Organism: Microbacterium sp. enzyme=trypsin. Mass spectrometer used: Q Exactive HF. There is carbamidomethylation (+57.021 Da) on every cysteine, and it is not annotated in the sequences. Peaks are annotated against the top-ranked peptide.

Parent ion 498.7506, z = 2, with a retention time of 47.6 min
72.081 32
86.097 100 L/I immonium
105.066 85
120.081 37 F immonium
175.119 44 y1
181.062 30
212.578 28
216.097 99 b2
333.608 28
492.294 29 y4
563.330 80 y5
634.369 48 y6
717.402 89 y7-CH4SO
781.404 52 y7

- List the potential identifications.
  SQM[Oxidation]AAGFLR
Estimated probability: 99%

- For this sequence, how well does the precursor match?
  With a calculated m/z of 498.7502, the error comes to +0.8 ppm.